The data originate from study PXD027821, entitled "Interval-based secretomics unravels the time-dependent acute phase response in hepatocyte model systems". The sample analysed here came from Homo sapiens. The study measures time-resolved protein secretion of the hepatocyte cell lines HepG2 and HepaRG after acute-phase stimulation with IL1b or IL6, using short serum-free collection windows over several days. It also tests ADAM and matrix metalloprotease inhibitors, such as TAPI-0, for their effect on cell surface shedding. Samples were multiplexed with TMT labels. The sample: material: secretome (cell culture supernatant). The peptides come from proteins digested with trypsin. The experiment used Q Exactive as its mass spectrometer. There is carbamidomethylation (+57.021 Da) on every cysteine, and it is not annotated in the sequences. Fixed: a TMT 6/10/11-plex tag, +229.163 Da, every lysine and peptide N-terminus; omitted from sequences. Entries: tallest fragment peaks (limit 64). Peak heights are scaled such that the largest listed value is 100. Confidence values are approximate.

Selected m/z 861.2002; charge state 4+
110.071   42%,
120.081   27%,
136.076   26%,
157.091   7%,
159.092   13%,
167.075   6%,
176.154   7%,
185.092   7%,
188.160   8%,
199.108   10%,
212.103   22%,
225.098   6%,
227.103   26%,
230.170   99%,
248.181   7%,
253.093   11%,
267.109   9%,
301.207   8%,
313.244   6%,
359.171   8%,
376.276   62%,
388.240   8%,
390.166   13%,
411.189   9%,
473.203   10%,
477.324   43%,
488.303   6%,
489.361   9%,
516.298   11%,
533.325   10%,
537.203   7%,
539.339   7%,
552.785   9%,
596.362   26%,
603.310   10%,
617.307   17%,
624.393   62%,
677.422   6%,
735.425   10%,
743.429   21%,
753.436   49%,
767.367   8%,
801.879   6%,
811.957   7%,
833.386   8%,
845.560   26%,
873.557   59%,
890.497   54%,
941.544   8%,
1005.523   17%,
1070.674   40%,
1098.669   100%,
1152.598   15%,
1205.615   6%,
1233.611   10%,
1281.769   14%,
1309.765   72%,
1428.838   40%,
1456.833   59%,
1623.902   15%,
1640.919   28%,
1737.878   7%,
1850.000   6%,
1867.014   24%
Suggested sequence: ASQKPQPNFPSPEYM[Oxidation]IFDHEFTK
Probability: 99%
Next best: none found
PTMs: oxidation on M15; Formula: C150[13C]12H240N33[15N]3O44S; Calculated monoisotopic mass: 3440.7683 Da; Error: +1.0 ppm; Intensity explained: 84%; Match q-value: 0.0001; Organism: Homo sapiens; Precursor neutral mass: 3440.772 Da
Interpreted peaks: 110.07 is imm(H); 120.08 is imm(F); 136.08 is imm(Y); 185.09 is internal-PS; 199.11 is internal-PE-CO; 212.10 is internal-PN; 225.10 is internal-DH-CO; 227.10 is internal-PE; 230.17 is tag ion; 253.09 is internal-DH; 267.11 is internal-HE; 301.21 is b1; 359.17 is internal-PNF; 376.28 is y1; 388.24 is b2; 390.17 is internal-PEY; 411.19 is internal-PSPE; 477.32 is y2; 488.30 is a3; 516.30 is b3; 537.20 is internal-PEYM[Oxidation]; 624.39 is y3; 735.43 is y4-H2O; 753.44 is y4; 811.96 is b11-H2O(2+); 845.56 is a4; 873.56 is b4; 890.50 is y5; 1005.52 is y6; 1070.67 is a6; 1098.67 is b6; 1152.60 is y7; 1281.77 is a8; 1309.77 is b8; 1428.84 is a9; 1456.83 is b9; 1623.90 is b11-NH3; 1640.92 is b11; 1737.88 is y12-CH4SO; 1850.00 is b13-NH3; 1867.01 is b13